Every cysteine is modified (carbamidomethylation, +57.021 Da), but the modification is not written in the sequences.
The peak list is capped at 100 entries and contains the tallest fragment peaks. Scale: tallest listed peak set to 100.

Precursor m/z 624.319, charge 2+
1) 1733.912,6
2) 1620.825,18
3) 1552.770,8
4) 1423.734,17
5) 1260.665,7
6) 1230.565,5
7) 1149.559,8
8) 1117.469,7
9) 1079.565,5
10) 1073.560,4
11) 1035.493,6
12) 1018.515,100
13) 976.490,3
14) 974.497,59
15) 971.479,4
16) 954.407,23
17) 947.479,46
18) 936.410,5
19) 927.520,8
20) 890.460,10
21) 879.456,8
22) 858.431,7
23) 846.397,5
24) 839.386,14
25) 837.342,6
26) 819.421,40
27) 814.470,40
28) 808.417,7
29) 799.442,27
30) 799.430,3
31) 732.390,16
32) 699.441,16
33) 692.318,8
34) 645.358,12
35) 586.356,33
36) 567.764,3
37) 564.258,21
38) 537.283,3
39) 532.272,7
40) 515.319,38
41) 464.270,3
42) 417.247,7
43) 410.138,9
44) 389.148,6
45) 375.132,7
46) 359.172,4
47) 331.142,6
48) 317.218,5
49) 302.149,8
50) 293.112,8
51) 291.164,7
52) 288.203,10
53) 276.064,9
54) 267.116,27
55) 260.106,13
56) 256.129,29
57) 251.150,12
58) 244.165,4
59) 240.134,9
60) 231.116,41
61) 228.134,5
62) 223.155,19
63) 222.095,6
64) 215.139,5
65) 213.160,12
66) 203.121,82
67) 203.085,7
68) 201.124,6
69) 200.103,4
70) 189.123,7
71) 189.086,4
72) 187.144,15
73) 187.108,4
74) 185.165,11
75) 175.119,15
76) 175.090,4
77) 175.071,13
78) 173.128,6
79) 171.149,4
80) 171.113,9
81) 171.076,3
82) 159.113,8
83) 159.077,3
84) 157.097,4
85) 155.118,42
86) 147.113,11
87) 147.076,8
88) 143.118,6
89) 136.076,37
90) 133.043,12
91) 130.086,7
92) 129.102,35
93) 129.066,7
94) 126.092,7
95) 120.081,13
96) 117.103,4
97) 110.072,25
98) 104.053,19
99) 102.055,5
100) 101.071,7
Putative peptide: SSVCDIAPTGLK - 99%
PTMs: only the fixed ones; Formula: C52H90N14O19S; Calculated monoisotopic mass: 1246.6227 Da; Bond coverage: 8 of 11; Measured neutral mass: 1246.623 Da
Assignments: y1 +K = 147.113, y3 +GL = 317.218, y5 +PT = 515.319, y6 +A = 586.356, y7 +I = 699.441, y8 +D = 814.470, y9 +C = 974.497, y10 +V = 1073.560, y10++ = 537.283, b2 +SS = 175.071, y1-H2O = 129.102, y1-NH3 = 130.086, b3-H2O = 256.129, a2 = 147.076, Imm-C(cam) = 133.043

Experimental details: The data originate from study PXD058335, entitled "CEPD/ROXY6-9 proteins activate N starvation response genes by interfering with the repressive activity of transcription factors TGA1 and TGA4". The sample is from Arabidopsis thaliana. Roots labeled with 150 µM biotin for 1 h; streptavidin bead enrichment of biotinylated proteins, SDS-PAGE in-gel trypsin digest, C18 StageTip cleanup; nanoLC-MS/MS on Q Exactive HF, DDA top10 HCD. Experimental condition: strain: Col-0; material: root; treatment: biotin 150 µM, 1 h; extract: streptavidin pull-down of biotinylated proteins. Digestion was done with trypsin. Data acquired on Q Exactive HF. The peak lists were processed by MaxQuant, which moves fragments of known charge to their 1+ m/z.